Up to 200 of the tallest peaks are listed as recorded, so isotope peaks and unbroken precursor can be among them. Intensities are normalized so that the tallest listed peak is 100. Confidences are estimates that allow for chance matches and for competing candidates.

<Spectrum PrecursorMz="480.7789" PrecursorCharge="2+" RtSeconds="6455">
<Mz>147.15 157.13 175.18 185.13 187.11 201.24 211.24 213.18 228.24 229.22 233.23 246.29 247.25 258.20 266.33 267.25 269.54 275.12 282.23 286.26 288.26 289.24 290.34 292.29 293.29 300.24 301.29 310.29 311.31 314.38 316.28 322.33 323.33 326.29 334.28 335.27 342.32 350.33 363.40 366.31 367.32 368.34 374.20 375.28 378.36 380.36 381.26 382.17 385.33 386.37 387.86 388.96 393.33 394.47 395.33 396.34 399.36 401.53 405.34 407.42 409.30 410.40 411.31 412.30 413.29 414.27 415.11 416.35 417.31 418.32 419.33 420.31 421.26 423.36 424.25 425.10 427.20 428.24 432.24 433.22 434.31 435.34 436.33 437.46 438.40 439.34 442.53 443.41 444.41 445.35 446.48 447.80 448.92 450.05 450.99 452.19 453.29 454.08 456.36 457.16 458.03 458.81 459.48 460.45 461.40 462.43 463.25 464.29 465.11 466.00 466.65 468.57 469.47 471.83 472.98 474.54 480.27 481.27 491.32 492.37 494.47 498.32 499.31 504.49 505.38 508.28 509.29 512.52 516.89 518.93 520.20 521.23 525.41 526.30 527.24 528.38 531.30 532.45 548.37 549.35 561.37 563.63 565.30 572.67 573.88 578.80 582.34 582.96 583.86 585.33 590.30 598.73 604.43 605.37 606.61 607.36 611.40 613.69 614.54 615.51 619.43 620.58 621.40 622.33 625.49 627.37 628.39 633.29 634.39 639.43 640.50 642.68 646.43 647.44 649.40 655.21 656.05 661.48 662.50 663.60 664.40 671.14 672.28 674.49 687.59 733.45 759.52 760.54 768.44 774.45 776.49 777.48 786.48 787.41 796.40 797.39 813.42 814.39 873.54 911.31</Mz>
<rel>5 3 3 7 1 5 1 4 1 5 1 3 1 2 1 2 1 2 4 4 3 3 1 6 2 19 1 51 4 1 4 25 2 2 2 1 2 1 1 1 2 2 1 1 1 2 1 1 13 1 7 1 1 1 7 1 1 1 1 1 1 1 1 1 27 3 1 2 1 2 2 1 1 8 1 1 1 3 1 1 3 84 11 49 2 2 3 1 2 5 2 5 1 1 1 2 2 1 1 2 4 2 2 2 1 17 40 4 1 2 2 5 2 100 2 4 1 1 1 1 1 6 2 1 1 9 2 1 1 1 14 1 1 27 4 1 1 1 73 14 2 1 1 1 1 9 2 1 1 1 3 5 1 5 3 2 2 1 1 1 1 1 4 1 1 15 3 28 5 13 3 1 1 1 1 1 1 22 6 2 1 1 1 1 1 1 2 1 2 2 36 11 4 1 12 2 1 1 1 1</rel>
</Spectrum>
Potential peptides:
#1 SPDLLLFR (99%)
Molecular formula: C45H73N11O12
Precursor error: -0.8 ppm
Matched intensity: 54%
Bond coverage: 7 of 7
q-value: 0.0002
Fragment ions: y1 175.18, b2 185.13, b3-H2O 282.23, b3 300.24, y2 322.33, b4-H2O 395.33, b4-H2O isotope 396.34, b4 413.29, b4 isotope 414.27, y3 435.34, y3 isotope 436.33, y7++ 437.46, parent-H2O++ 471.83, a5 498.32, b5-H2O 508.28, b5-H2O isotope 509.29, b5 526.30, b5 isotope 527.24, y4 548.37, y4 isotope 549.35, b6-H2O 621.40, b6-H2O isotope 622.33, b6 639.43, b6 isotope 640.50, y5 661.48, y5 isotope 662.50, b7-H2O 768.44, y6 776.49, y6 isotope 777.48, b7 786.48, b7 isotope 787.41

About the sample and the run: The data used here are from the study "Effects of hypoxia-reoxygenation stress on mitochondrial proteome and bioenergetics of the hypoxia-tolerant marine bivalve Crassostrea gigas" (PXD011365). Source organism: Magallana gigas. Recorded for this sample: material: gill mitochondria; extract: phosphoprotein-enriched mitochondrial proteins. Digestion of the proteins employed trypsin. Fragment ions were generated by CID. MS2 resolution: low (0.5 m/z tolerance).